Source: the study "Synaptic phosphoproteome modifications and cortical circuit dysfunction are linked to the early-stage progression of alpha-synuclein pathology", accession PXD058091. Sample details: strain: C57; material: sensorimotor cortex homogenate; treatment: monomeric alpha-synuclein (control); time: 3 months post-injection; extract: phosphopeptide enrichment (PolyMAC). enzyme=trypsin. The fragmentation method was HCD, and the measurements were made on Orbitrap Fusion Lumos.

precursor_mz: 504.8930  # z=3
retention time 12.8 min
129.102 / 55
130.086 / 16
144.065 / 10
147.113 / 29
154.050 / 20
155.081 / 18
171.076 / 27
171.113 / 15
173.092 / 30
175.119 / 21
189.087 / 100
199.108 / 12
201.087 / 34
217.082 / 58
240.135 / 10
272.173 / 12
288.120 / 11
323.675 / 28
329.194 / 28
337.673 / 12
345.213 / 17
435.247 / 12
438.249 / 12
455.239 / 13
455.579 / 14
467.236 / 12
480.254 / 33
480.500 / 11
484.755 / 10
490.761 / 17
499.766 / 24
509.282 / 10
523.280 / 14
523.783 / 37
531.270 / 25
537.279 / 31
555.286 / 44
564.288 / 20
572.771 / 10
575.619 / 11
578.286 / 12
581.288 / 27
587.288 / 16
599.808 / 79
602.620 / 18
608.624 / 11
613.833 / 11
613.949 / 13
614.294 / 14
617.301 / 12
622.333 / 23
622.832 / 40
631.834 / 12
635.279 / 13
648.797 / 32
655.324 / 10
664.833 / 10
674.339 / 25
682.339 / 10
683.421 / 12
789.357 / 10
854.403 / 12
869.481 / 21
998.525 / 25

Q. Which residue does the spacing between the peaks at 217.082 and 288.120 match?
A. The peaks are 71.038 apart, matching alanine (A) with residue mass 71.037.

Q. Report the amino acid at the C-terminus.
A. Lysine, symbol K.

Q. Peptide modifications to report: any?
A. Yes, record phosphorylation on T10.

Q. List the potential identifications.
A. SEAEEGEVRT[Phospho]PTK
Conf.: 0.95

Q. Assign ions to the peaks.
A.
y1-H2O 129.10
y1-NH3 130.09
y1 147.11
a2 189.09
b2 217.08
b3 288.12
y3 345.21
y8-H3PO4²⁺ 435.25
y9-H3PO4²⁺ 499.77
y10-H3PO4²⁺ 564.29
y11-H3PO4²⁺ 599.81
y11²⁺ 648.80
y6-H3PO4 683.42
y8-H3PO4 869.48
y9-H3PO4 998.53

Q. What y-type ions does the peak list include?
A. y1, y3 and y11.

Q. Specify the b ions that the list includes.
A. b2 and b3.